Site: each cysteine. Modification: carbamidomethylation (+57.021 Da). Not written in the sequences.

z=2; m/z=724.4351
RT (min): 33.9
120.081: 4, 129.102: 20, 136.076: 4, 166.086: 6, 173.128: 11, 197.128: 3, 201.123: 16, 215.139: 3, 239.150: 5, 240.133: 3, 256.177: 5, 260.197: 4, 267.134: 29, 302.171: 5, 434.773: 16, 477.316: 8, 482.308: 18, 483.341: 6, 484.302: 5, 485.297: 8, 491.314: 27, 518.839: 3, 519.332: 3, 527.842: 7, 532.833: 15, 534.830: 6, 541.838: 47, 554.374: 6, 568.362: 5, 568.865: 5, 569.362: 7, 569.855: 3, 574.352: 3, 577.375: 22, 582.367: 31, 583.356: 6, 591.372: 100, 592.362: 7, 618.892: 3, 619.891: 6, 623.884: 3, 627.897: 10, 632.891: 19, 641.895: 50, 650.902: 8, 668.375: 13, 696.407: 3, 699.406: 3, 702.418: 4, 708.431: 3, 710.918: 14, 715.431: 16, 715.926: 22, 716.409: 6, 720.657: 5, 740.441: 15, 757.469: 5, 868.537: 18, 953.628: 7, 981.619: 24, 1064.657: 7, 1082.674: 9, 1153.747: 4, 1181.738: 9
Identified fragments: 591.372 b11^2+; 641.895 b12^2+; 541.838 b10^2+; 582.367 b11-H2O^2+; 267.134 y2; 491.314 b9^2+; 981.619 b9; 715.926 precursor-NH3^2+; 632.891 b12-H2O^2+; 482.308 b9-H2O^2+; 868.537 b8; 434.773 b8^2+; 201.123 internal TV; 715.431 precursor-H2O^2+; 740.441 b7; 532.833 b10-H2O^2+; 173.128 internal TV-CO; 1181.738 b11; 1082.674 b10; 953.628 a9; 1064.657 b10-H2O; 483.341 b4; 166.086 y1; 554.374 b5; 239.150 b2-NH3; 302.171 internal TVT; 256.177 b2; 120.081 imm(F); 1153.747 a11; 215.139 internal IT; 708.431 y6; 197.128 internal IT-H2O
Proposed peptide: VRKVAGEKITVTF - high, 99%
PTMs: none
Chemical formula: C66H114N18O18
Share of listed intensity explained: 72%
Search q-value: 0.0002
Protein match: Complement component 1 Q subcomponent-binding protein, mitochondrial (C1QBP, Q07021)
Location: 121-133
Taxon: Homo sapiens
Observed mass: 1446.856 Da
Order not fixed by the main ion series: V1-R2, K3-V4, G6-E7

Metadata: The sample under study is from Homo sapiens. Protease: chymotrypsin. Acquired on Q Exactive with HCD.